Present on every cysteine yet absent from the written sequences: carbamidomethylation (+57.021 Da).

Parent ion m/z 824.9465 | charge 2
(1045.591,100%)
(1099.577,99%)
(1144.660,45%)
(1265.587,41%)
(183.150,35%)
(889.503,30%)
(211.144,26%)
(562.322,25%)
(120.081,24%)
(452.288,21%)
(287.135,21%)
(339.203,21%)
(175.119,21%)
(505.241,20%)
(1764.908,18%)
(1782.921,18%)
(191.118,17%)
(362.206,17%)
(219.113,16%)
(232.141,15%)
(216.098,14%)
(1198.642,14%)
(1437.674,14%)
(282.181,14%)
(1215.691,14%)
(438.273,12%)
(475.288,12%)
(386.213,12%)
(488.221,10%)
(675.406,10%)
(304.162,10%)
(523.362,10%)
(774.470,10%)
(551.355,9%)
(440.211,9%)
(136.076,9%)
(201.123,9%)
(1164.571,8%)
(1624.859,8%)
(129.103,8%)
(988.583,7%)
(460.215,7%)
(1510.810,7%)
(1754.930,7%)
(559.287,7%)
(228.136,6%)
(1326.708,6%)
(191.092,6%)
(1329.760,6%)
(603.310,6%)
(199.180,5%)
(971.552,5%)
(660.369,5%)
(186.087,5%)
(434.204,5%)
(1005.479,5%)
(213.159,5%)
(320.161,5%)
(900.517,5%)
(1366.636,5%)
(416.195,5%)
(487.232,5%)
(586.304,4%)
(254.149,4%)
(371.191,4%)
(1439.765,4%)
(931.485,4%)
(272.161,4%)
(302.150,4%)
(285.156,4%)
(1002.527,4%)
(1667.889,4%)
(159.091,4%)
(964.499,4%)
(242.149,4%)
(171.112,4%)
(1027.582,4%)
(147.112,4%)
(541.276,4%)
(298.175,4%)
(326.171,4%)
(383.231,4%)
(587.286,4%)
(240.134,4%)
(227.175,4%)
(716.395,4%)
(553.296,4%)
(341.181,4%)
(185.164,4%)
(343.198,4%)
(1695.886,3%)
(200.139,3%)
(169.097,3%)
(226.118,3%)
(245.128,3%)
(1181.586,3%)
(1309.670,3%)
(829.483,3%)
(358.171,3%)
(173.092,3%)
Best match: AFTNAVGVDVLSLGGTK
Match confidence: 99%
PTMs: none
Cleavages seen: 13 of 16
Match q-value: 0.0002
Source protein: Low specificity L-threonine aldolase (ltaE, A0ABY3ZD39)
Residues whose order the peaks leave open: A1-F2, G14-T16
Ions assigned:
immonium F	120.081
y1-H2O	129.103
y1	147.112
a2	191.118
internal GGT	216.098
b2	219.113
internal AVG	228.136
internal NAV	285.156
internal TNA	287.135
b3-H2O	302.150
b3	320.161
y4	362.206
internal VGVD	371.191
b4-H2O	416.195
b4	434.204
y5	475.288
b5-H2O	487.232
b5-NH3	488.221
b5	505.241
y6	562.322
b6-H2O	586.304
b6-NH3	587.286
y7	675.406
y8	774.470
y9	889.503
y10-NH3	971.552
y10	988.583
y11-H2O	1027.582
y11	1045.591
y12	1144.660
y13	1215.691
b14-H2O	1326.708

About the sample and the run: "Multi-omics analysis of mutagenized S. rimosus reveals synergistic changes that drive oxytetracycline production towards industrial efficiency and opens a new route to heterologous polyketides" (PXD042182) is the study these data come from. The sample under study is from Streptomyces rimosus subsp. rimosus. Sample conditions: material: cells. Digest: trypsin. Data were collected on Q Exactive HF. Fragment peaks have been charge-reduced to 1+ wherever their charge could be determined.